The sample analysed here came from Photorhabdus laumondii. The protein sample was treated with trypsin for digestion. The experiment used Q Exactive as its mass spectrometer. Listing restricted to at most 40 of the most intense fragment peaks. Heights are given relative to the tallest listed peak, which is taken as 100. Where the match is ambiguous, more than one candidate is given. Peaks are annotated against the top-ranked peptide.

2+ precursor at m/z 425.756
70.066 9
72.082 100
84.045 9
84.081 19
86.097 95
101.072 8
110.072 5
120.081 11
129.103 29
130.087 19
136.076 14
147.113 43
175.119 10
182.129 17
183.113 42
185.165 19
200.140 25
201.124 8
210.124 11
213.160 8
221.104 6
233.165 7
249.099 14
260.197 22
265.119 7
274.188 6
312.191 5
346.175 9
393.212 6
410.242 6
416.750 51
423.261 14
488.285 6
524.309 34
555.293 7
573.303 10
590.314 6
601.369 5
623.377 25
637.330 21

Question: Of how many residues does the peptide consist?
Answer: The peptide is 7 residues long.

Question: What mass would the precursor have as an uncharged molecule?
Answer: The m/z less the proton mass (1.00728), all multiplied by 2, is 849.497 Da.

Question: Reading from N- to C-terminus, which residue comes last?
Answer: The residue is lysine (K).

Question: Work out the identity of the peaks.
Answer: 147.113 = y1 +K, 260.197 = y2 +L, 423.261 = y3 +Y, 524.309 = y4 +T, 623.377 = y5 +V, 312.191 = y5²⁺, 129.103 = y1-H2O, 130.087 = y1-NH3, 210.124 = b2-H2O, 410.242 = b4-H2O, 573.303 = b5-H2O, 101.072 = a1, 200.140 = a2, 416.750 = prec-H2O²⁺, 183.113 = VT-H2O internal, 201.124 = VT internal, 265.119 = TY internal, 72.082 = imm(V), 84.045 = imm(Q-NH3), 84.081 = imm(K-NH3), 86.097 = imm(L/I), 136.076 = imm(Y)

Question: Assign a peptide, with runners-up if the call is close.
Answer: QVVTYLK (99%)

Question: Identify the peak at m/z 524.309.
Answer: The ion observed at m/z 524.309 is y4. It represents the last 4 residues (TYLK), charge 1+.

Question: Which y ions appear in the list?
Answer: y1, y2, y3, y4 and y5.